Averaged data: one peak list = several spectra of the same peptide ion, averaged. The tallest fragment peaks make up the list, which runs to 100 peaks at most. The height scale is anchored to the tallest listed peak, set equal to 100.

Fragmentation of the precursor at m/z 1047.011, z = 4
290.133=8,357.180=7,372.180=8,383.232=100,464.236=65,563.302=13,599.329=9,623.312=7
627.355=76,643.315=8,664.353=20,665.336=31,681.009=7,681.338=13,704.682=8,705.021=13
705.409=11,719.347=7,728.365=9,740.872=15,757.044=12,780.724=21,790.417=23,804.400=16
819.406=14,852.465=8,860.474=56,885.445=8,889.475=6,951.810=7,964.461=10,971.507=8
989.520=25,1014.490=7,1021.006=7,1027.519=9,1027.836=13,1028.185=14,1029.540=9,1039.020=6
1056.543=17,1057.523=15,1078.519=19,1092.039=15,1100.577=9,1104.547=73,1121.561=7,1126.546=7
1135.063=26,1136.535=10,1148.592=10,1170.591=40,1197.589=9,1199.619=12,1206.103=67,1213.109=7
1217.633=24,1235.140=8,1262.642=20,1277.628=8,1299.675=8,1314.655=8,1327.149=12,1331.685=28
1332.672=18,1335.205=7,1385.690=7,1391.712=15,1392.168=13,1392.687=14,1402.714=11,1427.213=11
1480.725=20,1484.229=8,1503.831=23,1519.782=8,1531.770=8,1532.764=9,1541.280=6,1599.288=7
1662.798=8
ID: DLPTISAQHFHTAVHNEEQLAALEEAN[Deamidated]LDEPVTVWMK, probability 99%
Modifications: deamidation on N27 | Chemical formula: C185H282N48O61S | Matched intensity: 51% | Bonds covered: 17 of 36
Explained peaks: 372.180 [int LEE]; 464.236 [y3]; 563.302 [y4]; 664.353 [y5]; 719.347 [b19 3+]; 757.044 [b20 3+]; 780.724 [b21 3+]; 804.400 [b22 3+]; 819.406 [b15-H2O 2+]; 860.474 [y7]; 885.445 [b16 2+]; 951.810 [b26 3+]; 971.507 [y8-H2O]; 989.520 [y8]; 1014.490 [b18 2+]; 1027.836 [b28 3+]; 1028.185 [b28 3+ 13C]; 1078.519 [b19 2+]; 1104.547 [y9]; 1126.546 [b20-NH3 2+]; 1135.063 [b20 2+]; 1170.591 [b21 2+]; 1197.589 [b22-NH3 2+]; 1199.619 [y10-H2O]; 1206.103 [b22 2+]; 1217.633 [y10]; 1262.642 [b23 2+]; 1314.655 [y11-H2O]; 1327.149 [b24 2+]; 1332.672 [y11]; 1385.690 [y12-H2O]; 1391.712 [b25 2+]; 1427.213 [b26 2+]; 1532.764 [y13]; 1541.280 [b28 2+]

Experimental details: The biological material was derived from Escherichia coli. Fragmented by HCD.